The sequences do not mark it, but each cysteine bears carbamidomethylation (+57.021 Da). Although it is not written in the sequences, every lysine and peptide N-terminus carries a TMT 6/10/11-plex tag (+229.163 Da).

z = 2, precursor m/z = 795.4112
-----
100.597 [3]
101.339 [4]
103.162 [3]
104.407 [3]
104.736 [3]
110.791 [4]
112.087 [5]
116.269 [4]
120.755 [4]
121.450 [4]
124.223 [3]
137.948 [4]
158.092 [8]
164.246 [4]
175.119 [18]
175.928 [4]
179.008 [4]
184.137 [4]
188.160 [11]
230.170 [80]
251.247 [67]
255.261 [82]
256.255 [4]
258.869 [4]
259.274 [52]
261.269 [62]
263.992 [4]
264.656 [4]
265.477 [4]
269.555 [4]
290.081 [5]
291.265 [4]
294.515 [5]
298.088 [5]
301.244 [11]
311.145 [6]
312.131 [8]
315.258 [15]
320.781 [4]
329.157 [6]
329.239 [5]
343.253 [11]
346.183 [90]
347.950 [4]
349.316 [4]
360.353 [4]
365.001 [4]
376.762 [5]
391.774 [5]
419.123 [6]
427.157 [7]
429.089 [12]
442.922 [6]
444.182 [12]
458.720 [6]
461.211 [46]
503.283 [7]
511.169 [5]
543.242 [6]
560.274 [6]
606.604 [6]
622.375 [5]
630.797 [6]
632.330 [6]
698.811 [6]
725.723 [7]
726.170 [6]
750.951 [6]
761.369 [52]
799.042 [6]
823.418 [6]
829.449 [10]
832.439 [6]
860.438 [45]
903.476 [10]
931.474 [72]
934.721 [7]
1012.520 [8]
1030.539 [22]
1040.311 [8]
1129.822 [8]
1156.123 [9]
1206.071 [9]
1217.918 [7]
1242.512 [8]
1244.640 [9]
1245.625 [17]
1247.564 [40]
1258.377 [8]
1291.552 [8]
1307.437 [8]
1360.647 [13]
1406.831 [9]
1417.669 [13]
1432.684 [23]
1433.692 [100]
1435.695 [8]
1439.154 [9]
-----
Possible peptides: {"ICEEVAVVN(deam)GNR": "confident, 99%"}
Molecular formula: C63[13C]4H113N18[15N]O23S; Theoretical neutral mass: 1588.8082 Da; Cleavages seen: 10 of 11; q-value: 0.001; Protein's organism: Mytilus galloprovincialis
Fragment matches: y1 (175.119), y3 (346.183), y4 (461.211), y5 (560.274), y8 (829.449), y11 (1247.564), b1 (343.253), b2 (503.283), b3 (632.330), b4 (761.369), b5 (860.438), b6 (931.474), b7 (1030.539), b9 (1244.640), y1-NH3 (158.092), y3-NH3 (329.157), y4-NH3 (444.182), b7-H2O (1012.520), a1 (315.258), a5 (832.439), a6 (903.476), CEE internal (419.123), R-NH3 immonium (112.087), intact tag (230.170)

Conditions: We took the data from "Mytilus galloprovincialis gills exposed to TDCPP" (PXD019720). In terms of species, the sample is from Mytilus galloprovincialis. Protease: trypsin. Acquisition instrument: LTQ Orbitrap Elite.